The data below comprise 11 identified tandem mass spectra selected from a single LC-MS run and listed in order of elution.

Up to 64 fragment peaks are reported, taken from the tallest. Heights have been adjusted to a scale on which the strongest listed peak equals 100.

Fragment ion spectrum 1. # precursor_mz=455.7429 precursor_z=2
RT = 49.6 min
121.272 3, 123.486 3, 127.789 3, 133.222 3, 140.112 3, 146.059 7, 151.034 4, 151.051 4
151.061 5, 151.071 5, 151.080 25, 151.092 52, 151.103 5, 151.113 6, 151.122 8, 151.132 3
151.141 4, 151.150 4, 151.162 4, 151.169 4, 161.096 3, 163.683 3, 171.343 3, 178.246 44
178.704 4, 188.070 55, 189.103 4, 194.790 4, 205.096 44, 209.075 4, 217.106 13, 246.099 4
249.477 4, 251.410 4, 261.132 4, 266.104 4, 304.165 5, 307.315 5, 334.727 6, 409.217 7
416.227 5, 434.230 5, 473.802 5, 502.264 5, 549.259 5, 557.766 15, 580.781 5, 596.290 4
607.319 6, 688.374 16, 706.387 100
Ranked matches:
  ATHVPTVW [fairly confident, 90%]
Peaks accounted for: 205.10 (y1+), 304.17 (y2+), 409.22 (b4+), 502.26 (y4+), 607.32 (b6+), 688.37 (b7-H2O+), 706.39 (b7+)

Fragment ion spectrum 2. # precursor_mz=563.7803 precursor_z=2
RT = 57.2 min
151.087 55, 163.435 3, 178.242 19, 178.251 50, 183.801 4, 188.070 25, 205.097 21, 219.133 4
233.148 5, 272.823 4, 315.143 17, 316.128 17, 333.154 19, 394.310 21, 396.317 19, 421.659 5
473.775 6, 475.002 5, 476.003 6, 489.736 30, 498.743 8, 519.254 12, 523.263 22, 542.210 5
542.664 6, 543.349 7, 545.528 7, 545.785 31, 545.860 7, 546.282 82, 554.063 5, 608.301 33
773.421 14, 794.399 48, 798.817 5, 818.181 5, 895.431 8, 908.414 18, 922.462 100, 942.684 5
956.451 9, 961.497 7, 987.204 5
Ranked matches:
  KTSSGFSVQW [fairly confident, 90%]
Peaks accounted for: 205.10 (y1+), 315.14 (y2-H2O+), 316.13 (y2-NH3+), 333.15 (y2+), 519.25 (y4+), 608.30 (b6+), 794.40 (b8+), 922.46 (b9+)

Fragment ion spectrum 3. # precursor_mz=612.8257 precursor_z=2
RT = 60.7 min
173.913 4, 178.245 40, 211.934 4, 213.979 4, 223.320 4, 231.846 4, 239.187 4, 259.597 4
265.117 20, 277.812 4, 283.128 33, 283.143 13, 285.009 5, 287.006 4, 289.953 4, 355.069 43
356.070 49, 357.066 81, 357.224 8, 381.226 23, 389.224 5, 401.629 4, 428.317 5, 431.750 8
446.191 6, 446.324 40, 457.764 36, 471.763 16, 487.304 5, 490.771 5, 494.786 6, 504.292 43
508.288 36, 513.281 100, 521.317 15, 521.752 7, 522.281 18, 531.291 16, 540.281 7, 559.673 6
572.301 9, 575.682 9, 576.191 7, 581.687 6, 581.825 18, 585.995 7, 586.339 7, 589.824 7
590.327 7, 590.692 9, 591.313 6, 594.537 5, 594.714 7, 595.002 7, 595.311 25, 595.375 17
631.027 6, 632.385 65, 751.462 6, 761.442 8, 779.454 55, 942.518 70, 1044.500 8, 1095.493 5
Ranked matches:
  RSLFKFYTY [confident, 99%]
Peaks accounted for: 265.12 (y2-H2O+), 283.13 (y2+), 357.22 (b3+), 381.23 (b6-H2O++), 446.19 (y3+), 471.76 (b7++), 504.29 (b4+), 513.28 (b8-H2O++), 522.28 (b8++), 540.28 (internal KFYT), 632.39 (b5+), 751.46 (a6+), 761.44 (b6-H2O+), 779.45 (b6+), 942.52 (b7+)

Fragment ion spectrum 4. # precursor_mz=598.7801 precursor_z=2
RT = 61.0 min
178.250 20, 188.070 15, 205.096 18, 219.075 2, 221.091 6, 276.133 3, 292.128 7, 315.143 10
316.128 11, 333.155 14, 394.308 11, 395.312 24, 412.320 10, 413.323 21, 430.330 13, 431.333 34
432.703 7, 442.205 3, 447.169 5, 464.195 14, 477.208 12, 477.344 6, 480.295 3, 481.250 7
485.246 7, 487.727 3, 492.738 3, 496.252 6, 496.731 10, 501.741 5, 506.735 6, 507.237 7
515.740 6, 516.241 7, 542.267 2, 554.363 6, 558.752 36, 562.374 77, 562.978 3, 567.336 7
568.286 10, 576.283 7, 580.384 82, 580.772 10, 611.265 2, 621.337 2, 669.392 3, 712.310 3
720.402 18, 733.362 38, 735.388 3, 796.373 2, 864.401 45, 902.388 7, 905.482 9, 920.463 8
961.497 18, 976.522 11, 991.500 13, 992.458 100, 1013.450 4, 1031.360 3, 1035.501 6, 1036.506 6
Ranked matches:
  RAQETFMQW [confident, 99%]
Peaks accounted for: 205.10 (y1+), 315.14 (y2-H2O+), 316.13 (y2-NH3+), 333.16 (y2+), 432.70 (b7++), 447.17 (y3-NH3+), 464.20 (y3+), 485.25 (b4+), 487.73 (b8-H2O++), 496.73 (b8++), 568.29 (b5-H2O+), 611.27 (y4+), 712.31 (y5+), 733.36 (b6+), 864.40 (b7+), 992.46 (b8+)

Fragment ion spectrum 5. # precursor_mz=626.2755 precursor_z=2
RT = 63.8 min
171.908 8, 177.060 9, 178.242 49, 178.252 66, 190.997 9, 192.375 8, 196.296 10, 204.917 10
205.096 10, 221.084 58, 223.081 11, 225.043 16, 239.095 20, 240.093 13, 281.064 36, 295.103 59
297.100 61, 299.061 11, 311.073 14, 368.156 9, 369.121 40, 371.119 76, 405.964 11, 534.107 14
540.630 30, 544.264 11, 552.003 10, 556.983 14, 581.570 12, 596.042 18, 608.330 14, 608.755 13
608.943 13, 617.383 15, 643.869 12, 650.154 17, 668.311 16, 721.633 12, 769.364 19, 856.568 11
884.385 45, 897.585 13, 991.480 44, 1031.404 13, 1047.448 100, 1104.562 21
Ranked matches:
  HTFPNATDYW [fairly confident, 90%]
Peaks accounted for: 205.10 (y1+), 368.16 (y2+), 668.31 (b6+), 769.36 (b7+), 884.39 (b8+), 1047.45 (b9+)

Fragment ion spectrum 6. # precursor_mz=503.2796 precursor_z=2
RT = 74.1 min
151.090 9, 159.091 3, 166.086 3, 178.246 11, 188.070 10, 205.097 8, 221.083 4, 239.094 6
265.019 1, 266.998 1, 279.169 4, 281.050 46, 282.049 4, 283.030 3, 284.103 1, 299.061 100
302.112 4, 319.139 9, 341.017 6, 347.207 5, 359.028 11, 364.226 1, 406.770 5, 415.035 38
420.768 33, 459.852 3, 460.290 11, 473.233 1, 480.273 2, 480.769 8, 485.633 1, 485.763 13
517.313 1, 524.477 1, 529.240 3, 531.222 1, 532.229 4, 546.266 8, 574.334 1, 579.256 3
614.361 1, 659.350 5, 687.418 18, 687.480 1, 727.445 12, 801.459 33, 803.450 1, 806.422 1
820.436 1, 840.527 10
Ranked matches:
  KAFLGGLNW [confident, 99%]
Peaks accounted for: 159.09 (imm W), 205.10 (y1+), 302.11 (y2-NH3+), 319.14 (y2+), 347.21 (b3+), 460.29 (b4+), 517.31 (b5+), 529.24 (y5-NH3+), 546.27 (y5+), 574.33 (b6+), 659.35 (y6+), 687.42 (b7+), 801.46 (b8+), 806.42 (y7+)

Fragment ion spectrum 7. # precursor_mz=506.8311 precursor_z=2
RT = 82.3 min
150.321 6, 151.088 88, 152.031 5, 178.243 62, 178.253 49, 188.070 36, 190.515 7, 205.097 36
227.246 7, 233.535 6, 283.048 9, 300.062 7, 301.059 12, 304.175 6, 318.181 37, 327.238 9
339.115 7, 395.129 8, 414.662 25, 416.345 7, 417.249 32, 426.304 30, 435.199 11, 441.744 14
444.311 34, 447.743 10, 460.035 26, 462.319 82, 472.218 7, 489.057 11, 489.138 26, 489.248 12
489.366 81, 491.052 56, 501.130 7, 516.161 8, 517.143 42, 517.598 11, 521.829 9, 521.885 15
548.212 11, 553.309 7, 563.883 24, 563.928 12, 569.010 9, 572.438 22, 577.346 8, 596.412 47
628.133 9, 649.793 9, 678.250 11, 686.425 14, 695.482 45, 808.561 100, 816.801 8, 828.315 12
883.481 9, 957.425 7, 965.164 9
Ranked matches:
  KVVVGIVLW [confident, 99%]
Peaks accounted for: 205.10 (y1+), 318.18 (y2+), 327.24 (b3+), 417.25 (y3+), 426.30 (b4+), 596.41 (b6+), 686.43 (y6+), 695.48 (b7+), 808.56 (b8+)

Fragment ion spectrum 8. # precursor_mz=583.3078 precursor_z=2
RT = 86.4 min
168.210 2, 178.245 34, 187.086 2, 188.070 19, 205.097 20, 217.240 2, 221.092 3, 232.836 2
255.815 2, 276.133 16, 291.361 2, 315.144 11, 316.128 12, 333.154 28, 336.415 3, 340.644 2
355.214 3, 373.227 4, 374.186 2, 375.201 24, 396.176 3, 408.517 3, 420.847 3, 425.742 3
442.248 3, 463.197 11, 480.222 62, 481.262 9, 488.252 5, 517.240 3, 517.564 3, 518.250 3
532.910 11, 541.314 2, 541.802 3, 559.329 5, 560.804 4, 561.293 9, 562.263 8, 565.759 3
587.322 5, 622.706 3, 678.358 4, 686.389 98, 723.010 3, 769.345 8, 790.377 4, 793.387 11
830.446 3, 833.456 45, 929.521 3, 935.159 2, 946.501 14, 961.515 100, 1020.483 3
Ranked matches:
  KIMDVVFQW [confident, 99%]
Peaks accounted for: 187.09 (y1-H2O+), 205.10 (y1+), 276.13 (internal FQ), 315.14 (y2-H2O+), 316.13 (y2-NH3+), 333.15 (y2+), 355.21 (b3-H2O+), 373.23 (b3+), 375.20 (internal VFQ), 463.20 (y3-NH3+), 480.22 (y3+), 481.26 (b8++), 488.25 (b4+), 559.33 (a5+), 562.26 (y4-NH3+), 587.32 (b5+), 678.36 (y5+), 686.39 (b6+), 793.39 (y6+), 833.46 (b7+), 961.52 (b8+), 1020.48 (y8-NH3+)

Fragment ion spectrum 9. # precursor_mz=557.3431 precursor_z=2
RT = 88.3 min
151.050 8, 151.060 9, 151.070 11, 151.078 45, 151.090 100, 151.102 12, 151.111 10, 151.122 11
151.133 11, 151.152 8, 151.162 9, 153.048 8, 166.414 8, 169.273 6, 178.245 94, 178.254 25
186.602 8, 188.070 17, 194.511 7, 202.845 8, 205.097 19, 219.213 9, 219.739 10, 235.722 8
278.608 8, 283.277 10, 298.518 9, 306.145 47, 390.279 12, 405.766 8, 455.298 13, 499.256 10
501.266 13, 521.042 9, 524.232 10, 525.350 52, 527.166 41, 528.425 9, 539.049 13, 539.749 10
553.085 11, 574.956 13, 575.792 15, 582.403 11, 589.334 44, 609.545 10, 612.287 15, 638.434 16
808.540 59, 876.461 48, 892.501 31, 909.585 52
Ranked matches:
  RVLGVLGLTW [fairly confident, 90%]
Peaks accounted for: 205.10 (y1+), 306.15 (y2+), 455.30 (b9++), 525.35 (b5+), 589.33 (y5+), 638.43 (b6+), 808.54 (b8+), 909.59 (b9+)

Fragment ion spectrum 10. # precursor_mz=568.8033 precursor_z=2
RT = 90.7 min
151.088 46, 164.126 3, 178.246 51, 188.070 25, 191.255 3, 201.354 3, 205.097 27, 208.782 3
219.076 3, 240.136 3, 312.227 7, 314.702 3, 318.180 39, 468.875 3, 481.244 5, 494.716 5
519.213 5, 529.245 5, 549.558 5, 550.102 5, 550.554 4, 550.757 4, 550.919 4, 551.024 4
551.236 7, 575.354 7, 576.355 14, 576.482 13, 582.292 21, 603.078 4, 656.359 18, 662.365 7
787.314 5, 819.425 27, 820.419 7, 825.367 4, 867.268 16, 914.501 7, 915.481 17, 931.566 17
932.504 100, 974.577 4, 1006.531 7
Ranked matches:
  VVLDQTYLW [confident, 99%]
Peaks accounted for: 205.10 (y1+), 312.23 (b3+), 318.18 (y2+), 481.24 (y3+), 582.29 (y4+), 656.36 (b6+), 819.43 (b7+), 825.37 (y6+), 914.50 (b8-H2O+), 915.48 (b8-NH3+), 932.50 (b8+)

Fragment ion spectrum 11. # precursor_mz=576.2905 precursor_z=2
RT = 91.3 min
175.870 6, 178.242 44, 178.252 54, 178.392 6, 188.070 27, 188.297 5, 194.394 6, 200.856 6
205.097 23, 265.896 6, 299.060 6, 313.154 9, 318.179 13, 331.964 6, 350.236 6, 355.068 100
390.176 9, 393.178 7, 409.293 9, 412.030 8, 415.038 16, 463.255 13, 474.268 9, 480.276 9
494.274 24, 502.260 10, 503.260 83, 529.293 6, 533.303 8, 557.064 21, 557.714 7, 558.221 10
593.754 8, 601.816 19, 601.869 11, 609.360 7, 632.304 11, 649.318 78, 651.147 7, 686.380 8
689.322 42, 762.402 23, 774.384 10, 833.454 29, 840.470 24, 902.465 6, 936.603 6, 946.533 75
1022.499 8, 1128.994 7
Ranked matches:
  VSYLGELGQW [confident, 99%]
Peaks accounted for: 205.10 (y1+), 390.18 (y3+), 463.26 (b4+), 502.26 (b5-H2O+), 503.26 (y4+), 632.30 (y5+), 649.32 (b6+), 689.32 (y6+), 762.40 (b7+)

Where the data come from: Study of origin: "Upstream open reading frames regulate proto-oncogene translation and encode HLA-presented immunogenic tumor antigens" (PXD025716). This one is from Homo sapiens. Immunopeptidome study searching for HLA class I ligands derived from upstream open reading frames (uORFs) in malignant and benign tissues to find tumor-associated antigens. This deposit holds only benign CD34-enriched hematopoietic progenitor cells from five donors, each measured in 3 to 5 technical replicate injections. The experiment did not involve protease digestion of the sample. The fragmentation method was CID.